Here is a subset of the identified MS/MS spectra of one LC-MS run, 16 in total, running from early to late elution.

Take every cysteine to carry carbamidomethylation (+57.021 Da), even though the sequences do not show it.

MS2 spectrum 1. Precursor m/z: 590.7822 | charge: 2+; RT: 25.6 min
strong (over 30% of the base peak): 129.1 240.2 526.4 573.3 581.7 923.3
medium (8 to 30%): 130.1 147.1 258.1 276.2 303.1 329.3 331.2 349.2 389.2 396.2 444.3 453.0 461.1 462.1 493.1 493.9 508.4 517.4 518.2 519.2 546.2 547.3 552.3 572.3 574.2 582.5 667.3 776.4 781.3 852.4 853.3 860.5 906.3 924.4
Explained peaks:
147.1 → y1
389.2 → y3
552.3 → y4
667.3 → y5
781.3 → y6
852.4 → y7
923.3 → y8
462.1 → y8(2+)
526.4 → y9(2+)
258.1 → b2
329.3 → b3
906.3 → b8
129.1 → y1-18
240.2 → b2-18
581.7 → precursor-18(2+)
853.3 → y7 M+1
924.4 → y8 M+1
Best hit: EKAANDYNQK
ID confidence: 99%
Runners-up: none
PTMs: none
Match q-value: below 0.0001
Residues whose order the peaks leave open: none

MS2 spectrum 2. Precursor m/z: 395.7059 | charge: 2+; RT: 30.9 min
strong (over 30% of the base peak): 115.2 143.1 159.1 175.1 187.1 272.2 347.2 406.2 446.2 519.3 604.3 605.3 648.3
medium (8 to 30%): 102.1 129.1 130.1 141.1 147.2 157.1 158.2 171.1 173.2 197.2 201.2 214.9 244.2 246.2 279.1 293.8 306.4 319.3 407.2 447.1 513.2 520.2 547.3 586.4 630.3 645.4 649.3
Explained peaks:
175.1 → y1
319.3 → y3
406.2 → y4
519.3 → y5
648.3 → y6
143.1 → b2
272.2 → b3
157.1 → y1-18
630.3 → y6-18
115.2 → a2
244.2 → a3
407.2 → y4 M+1
520.2 → y5 M+1
649.3 → y6 M+1
Best hit: AAELSSGR
ID confidence: 99%
Runners-up: none
PTMs: none
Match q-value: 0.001
Residues whose order the peaks leave open: S6-G7

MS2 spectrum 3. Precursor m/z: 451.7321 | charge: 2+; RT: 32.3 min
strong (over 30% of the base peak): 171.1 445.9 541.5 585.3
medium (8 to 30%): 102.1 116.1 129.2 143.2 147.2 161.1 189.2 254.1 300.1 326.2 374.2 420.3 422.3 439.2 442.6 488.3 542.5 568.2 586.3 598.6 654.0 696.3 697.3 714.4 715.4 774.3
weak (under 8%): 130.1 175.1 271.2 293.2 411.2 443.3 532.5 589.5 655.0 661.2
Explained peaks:
147.2 → y1
585.3 → y5
293.2 → y5(2+)
714.4 → y6
189.2 → b2
129.2 → y1-18
568.2 → y5-17
696.3 → y6-18
171.1 → b2-18
300.1 → b3-18
161.1 → a2
586.3 → y5 M+1
697.3 → y6-18 M+1
715.4 → y6 M+1
Best hit: TSESHITK
ID confidence: 99%
Runners-up: none
PTMs: none
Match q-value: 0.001
Residues whose order the peaks leave open: T1-S2, S4-T7

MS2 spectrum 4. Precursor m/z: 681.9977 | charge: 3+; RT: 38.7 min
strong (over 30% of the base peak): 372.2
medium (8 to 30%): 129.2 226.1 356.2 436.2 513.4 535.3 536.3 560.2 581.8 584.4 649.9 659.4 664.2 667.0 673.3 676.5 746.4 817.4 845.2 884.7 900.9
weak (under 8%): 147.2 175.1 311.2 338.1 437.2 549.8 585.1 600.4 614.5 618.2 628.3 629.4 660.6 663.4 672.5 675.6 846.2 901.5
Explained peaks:
175.1 → y1
560.2 → y4
659.4 → y5
746.4 → y6
817.4 → y7
845.2 → y15(2+)
356.2 → b3
549.8 → b10(2+)
614.5 → b11(2+)
649.9 → b12(2+)
436.2 → b4-17
Best hit: KVQPTGDENEEASVPCKR
ID confidence: 90%
Runners-up: none
PTMs: only the fixed ones
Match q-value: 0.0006
Residues whose order the peaks leave open: K1-Q3, P4-E10, P15-K17

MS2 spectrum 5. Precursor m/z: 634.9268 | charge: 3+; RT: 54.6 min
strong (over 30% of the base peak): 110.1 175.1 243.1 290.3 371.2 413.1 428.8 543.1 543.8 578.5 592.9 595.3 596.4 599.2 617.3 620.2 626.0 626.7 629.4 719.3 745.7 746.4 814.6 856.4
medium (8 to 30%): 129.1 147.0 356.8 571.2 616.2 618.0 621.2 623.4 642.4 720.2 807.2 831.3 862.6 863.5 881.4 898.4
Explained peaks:
175.1 → y1
290.3 → y2
620.2 → y5
719.3 → y6
856.4 → y7
595.3 → y10(2+)
745.7 → y13(2+)
814.6 → y14(2+)
413.1 → b3
599.2 → b5
592.9 → b10(2+)
642.4 → b11(2+)
807.2 → b14(2+)
428.8 → b11(3+) or y7(2+)
110.1 → immonium H
621.2 → y5 M+1
720.2 → y6 M+1
Best hit: DCHGEDFSVHVTNDDR
ID confidence: 99%
Runners-up: none
PTMs: only the fixed ones
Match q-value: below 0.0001
Residues whose order the peaks leave open: D1-C2, G4-E5, F7-V9, T12-D14

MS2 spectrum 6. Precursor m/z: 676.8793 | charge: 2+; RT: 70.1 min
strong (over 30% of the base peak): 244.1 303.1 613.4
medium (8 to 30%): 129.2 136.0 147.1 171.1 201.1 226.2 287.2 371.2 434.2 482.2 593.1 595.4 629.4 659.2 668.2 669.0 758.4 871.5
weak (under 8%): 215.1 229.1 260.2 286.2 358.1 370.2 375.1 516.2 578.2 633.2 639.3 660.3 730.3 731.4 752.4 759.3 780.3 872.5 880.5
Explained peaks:
147.1 → y1
260.2 → y2
516.2 → y4
629.4 → y5
758.4 → y6
871.5 → y7
593.1 → y10(2+)
482.2 → b5
595.4 → b6
129.2 → y1-18
370.2 → y3-18
371.2 → y3-17
578.2 → b6-17
668.2 → precursor-18(2+)
759.3 → y6 M+1
872.5 → y7 M+1
Best hit: [Gln->pyro-Glu]-QGKGQLELQQLK
ID confidence: 99%
Runners-up: none
PTMs: cyclisation to pyroglutamate on the N-terminus
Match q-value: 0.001
Residues whose order the peaks leave open: Q1-G2, K3-Q5

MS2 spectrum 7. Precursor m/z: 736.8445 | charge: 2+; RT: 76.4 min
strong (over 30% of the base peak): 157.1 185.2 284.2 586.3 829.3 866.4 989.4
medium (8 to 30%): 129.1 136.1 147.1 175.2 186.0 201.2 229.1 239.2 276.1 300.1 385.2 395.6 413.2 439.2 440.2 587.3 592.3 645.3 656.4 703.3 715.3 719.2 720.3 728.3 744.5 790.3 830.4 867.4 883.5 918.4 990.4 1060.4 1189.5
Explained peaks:
175.2 → y1
276.1 → y2
439.2 → y3
586.3 → y4
715.3 → y5
829.3 → y6
989.4 → y7
1060.4 → y8
1189.5 → y9
645.3 → y10(2+)
185.2 → b2
284.2 → b3
413.2 → b4
385.2 → a4
157.1 → a2 or y1-18
136.1 → immonium Y
587.3 → y4 M+1
830.4 → y6 M+1
990.4 → y7 M+1
Best hit: ALVEACNEFYTR
ID confidence: 99%
Runners-up: none
PTMs: only the fixed ones
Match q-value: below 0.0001
Residues whose order the peaks leave open: A1-L2

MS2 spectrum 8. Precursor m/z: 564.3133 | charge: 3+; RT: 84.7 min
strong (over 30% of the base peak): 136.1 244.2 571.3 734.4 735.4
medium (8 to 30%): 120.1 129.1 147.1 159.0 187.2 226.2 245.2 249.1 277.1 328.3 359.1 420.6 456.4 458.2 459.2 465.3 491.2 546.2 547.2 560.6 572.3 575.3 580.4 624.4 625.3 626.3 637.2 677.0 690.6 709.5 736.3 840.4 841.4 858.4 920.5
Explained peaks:
147.1 → y1
244.2 → y2
359.1 → y3
458.2 → y4
571.3 → y5
734.4 → y6
920.5 → y8
858.4 → b8
129.1 → y1-18
226.2 → y2-18
624.4 → b6-18
840.4 → b8-18
136.1 → immonium Y
572.3 → y5 M+1
735.4 → y6 M+1
841.4 → b8-18 M+1
Best hit: EKLGTLESVYIVDPK
ID confidence: 99%
Runners-up: none
PTMs: none
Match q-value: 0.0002
Residues whose order the peaks leave open: E1-E7

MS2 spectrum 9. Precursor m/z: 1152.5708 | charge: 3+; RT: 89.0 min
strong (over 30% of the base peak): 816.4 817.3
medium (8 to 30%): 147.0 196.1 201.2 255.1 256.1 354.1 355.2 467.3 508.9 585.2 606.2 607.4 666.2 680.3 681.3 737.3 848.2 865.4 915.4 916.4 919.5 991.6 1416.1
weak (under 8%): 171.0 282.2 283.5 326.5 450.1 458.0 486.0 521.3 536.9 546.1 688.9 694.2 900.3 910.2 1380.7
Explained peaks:
508.9 → y4
606.2 → y5
816.4 → y7
915.4 → y8
458.0 → y8(2+)
354.1 → b4
467.3 → b5
666.2 → b7
737.3 → b8
865.4 → b9
450.1 → b5-17
521.3 → b6-17
255.1 → a3 or y4(2+)
607.4 → y5 M+1
817.3 → y7 M+1
Best hit: ANPAIAQAQPNQPQEAGQQLPESTAVPLPSSCR
ID confidence: 90%
Runners-up: none
PTMs: only the fixed ones
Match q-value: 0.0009
Residues whose order the peaks leave open: A1-A4, A6-Q7, P10-A25, P27-L28, S30-R33

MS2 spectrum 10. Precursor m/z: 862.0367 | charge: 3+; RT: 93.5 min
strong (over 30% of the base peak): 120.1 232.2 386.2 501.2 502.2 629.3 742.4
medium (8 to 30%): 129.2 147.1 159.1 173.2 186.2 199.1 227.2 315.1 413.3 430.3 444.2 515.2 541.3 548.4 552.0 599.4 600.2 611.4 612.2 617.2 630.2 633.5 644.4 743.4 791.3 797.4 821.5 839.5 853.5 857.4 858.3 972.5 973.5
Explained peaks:
232.2 → y2
444.2 → y4
501.2 → y5
629.3 → y6
315.1 → y6(2+)
742.4 → y7
857.4 → y8
972.5 → y9
186.2 → b2
617.2 → b6
611.4 → y6-18
612.2 → y6-17
839.5 → y8-18
600.2 → b6-17
120.1 → immonium F
502.2 → y5 M+1
630.2 → y6 M+1
743.4 → y7 M+1
973.5 → y9 M+1
Best hit: GQTCGLCGNFNGFAQDDLQGPDGR
ID confidence: 90%
Runners-up: none
PTMs: only the fixed ones
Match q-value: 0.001
Residues whose order the peaks leave open: G1-Q2, T3-L6, C7-Q15, P21-D22, G23-R24

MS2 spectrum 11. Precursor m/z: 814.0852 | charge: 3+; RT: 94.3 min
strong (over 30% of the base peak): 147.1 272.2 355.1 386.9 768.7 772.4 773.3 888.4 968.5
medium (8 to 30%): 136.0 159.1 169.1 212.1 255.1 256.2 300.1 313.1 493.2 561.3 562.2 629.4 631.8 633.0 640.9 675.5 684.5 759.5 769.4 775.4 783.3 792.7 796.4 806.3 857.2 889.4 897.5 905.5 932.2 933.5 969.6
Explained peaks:
772.4 → y6
386.9 → y6(2+)
968.5 → y8
640.9 → y11(2+)
684.5 → y12(2+)
768.7 → y14(2+)
300.1 → b2
905.5 → b7
629.4 → b11(2+)
631.8 → y11-18(2+)
759.5 → y14-18(2+)
272.2 → a2
675.5 → y5 or y12-18(2+)
136.0 → immonium Y
159.1 → immonium W
773.3 → y6 M+1
969.6 → y8 M+1
Best hit: WLYSNQIPASPNTPVPIYHSR
ID confidence: 99%
Runners-up: none
PTMs: none
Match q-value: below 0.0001
Residues whose order the peaks leave open: W1-L2, Y3-I7, P8-A9, N12-T13, P14-V15, P16-R21

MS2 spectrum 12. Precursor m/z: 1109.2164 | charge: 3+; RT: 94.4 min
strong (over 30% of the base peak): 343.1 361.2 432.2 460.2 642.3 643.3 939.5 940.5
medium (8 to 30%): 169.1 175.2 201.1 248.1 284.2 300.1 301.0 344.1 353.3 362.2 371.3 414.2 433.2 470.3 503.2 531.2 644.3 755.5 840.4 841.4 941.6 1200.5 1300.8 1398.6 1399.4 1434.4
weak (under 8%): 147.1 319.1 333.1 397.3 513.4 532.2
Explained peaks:
175.2 → y1
642.3 → y6
755.5 → y7
939.5 → y9
1200.5 → y26(2+)
1398.6 → y30(2+)
248.1 → b2
361.2 → b3
460.2 → b4
531.2 → b5
343.1 → b3-18
513.4 → b5-18
333.1 → a3
432.2 → a4
503.2 → a5
470.3 → y9(2+) or y4-18
362.2 → b3 M+1
532.2 → b5 M+1
643.3 → y6 M+1
940.5 → y9 M+1
Best hit: CSLVAPVSLSGPSDGSAASSSPDASVPSLPGANKR
ID confidence: 90%
Runners-up: none
PTMs: only the fixed ones
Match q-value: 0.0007
Residues whose order the peaks leave open: C1-S2, P6-L9, S10-V26, P27-S28, P30-K34

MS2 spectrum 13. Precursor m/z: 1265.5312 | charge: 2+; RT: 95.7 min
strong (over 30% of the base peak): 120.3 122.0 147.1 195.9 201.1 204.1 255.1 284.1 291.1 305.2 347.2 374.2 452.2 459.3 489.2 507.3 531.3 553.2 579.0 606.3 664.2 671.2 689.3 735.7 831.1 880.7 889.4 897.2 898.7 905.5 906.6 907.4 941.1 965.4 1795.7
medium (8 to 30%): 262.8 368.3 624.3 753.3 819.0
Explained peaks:
147.1 → y1
305.2 → y3
452.2 → y4
553.2 → y5
753.3 → y7
965.4 → y9
1795.7 → y17
898.7 → y17(2+)
507.3 → b4
606.3 → b5
374.2 → b3-18
489.2 → b4-18
120.3 → immonium F
Best hit: EDFDVEPADSEGNCPDSLTFASK
ID confidence: 90%
Runners-up: none
PTMs: only the fixed ones
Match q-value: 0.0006
Residues whose order the peaks leave open: E1-D4, P7-C14, P15-D16, S17-L18, A21-S22

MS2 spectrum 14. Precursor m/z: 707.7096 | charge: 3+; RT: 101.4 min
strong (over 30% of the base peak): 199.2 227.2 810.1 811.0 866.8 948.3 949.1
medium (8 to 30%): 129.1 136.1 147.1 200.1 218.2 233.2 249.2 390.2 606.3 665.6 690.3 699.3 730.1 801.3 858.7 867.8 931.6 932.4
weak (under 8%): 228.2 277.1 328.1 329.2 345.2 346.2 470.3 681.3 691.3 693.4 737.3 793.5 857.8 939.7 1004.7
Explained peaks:
147.1 → y1
218.2 → y2
346.2 → y3
606.3 → y5
665.6 → y11(2+)
730.1 → y12(2+)
810.1 → y13(2+)
866.8 → y14(2+)
948.3 → y15(2+)
1004.7 → y16(2+)
227.2 → b2
390.2 → b3
129.1 → y1-18
329.2 → y3-17
199.2 → a2
136.1 → immonium Y
Best hit: ILYICENQPLRDFIQAK
ID confidence: 99%
Runners-up: none
PTMs: only the fixed ones
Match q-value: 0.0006
Residues whose order the peaks leave open: N7-D12, F13-I14

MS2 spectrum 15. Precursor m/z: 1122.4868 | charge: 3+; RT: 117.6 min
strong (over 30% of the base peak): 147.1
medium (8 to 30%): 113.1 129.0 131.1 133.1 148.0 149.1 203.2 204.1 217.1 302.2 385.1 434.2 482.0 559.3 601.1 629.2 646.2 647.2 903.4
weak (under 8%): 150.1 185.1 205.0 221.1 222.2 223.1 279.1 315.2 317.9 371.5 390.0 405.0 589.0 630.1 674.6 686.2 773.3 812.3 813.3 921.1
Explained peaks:
434.2 → y3
646.2 → y5
903.4 → y7
113.1 → b2(2+)
385.1 → b3
629.2 → b5
686.2 → b6
773.3 → b7
812.3 → b8-18
601.1 → a5
647.2 → y5 M+1
Best hit: [Gln->pyro-Glu]-QICPFGSGIIVGPDDSAVDM[Oxidation]DECKEPDVCR
ID confidence: 90%
Runners-up: none
PTMs: cyclisation to pyroglutamate on the N-terminus and oxidation on M20
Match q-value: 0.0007
Residues whose order the peaks leave open: Q1-I2, P4-F5, G8-C23, K24-E25, P26-D27, V28-R30

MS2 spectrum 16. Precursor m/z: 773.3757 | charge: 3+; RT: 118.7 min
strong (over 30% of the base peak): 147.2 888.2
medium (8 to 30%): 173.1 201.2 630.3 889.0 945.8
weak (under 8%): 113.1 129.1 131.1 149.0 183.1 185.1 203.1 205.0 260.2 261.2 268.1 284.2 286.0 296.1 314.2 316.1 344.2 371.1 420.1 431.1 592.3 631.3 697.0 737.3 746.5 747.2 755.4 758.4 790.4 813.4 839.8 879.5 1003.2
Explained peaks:
147.2 → y1
260.2 → y2
420.1 → y3
630.3 → y5
790.4 → y6
697.0 → y11(2+)
746.5 → y12(2+)
888.2 → y15(2+)
945.8 → y16(2+)
1003.2 → y17(2+)
201.2 → b2
314.2 → b3
129.1 → y1-18
183.1 → b2-18
296.1 → b3-18
173.1 → a2
631.3 → y5 M+1
Best hit: [Acetyl]-ASLDDPGEVREGFLCPLCLK
ID confidence: 99%
Runners-up: none
PTMs: acetylation on the N-terminus
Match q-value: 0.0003
Residues whose order the peaks leave open: A1-S2, P6-E8, R10-L14, P16-L17

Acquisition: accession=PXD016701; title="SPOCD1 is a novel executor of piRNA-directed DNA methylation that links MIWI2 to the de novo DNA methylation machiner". Species of origin: Mus musculus. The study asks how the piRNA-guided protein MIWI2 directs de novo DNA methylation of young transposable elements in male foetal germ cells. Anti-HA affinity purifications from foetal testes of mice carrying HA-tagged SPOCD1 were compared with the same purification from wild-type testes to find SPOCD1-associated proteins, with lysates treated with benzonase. E16.5 foetal testes (50 per replicate) lysed hypotonically, benzonase-treated, anti-HA magnetic bead IP, Rapigest elution, trypsin digestion, STAGE-tip desalting; nanoLC (50 cm EasySpray) on Orbitrap Fusion Lumos, label-free DDA. Recorded for this sample: material: foetal testis; time: embryonic day 16.5; genotype: wild type; treatment: benzonase; extract: anti-HA immunoprecipitation. Proteolytic enzyme: trypsin. Run on Orbitrap Fusion Lumos, fragmented with HCD. MS2 resolution: low (0.5 m/z tolerance).